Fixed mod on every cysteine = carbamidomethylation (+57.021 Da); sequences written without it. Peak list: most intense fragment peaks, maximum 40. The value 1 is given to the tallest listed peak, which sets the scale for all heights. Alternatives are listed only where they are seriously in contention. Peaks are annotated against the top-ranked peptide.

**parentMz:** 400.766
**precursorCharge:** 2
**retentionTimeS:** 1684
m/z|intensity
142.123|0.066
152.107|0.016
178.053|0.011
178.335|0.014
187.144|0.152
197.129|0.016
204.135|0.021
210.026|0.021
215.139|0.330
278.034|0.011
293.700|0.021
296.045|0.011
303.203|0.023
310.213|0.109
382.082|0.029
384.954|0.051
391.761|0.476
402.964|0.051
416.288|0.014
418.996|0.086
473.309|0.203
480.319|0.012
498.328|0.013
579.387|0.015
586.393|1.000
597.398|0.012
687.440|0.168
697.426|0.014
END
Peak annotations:
y2 +GK: 204.14
y3 +V: 303.20
y4 +L: 416.29
y5 +G: 473.31
y6 +I: 586.39
y6(2+): 293.70
y7 +T: 687.44
b2 +IT: 215.14
b5 +IGL: 498.33
b6 +V: 597.40
b2-H2O: 197.13
b3-H2O: 310.21
b5-H2O: 480.32
b6-H2O: 579.39
a2: 187.14
precursor-H2O(2+): 391.76
Putative IDs:
- ITIGLVGK (99%)
PTMs: none | Chemical formula: C37H69N9O10 | Share of listed intensity explained: 87% | Bonds covered: 6 of 7 | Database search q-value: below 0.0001 | From protein: CTP synthase (pyrG, P65923) | Position in protein: 292-299 | Taxon: Staphylococcus aureus | Observed mass: 799.517 Da

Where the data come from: Species of origin: Staphylococcus aureus. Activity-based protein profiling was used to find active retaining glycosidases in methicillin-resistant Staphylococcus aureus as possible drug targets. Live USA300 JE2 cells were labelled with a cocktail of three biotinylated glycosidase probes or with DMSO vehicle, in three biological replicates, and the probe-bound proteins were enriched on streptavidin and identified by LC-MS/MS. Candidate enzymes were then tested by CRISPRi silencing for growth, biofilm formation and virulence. Sample conditions: strain: USA300 JE2; material: cells; medium: tryptic soy agar with 100 mM MgCl2; time: 24 h growth; extract: streptavidin enrichment of probe-labelled proteins. Digest: trypsin. Instrument and fragmentation method: LTQ Orbitrap, CID.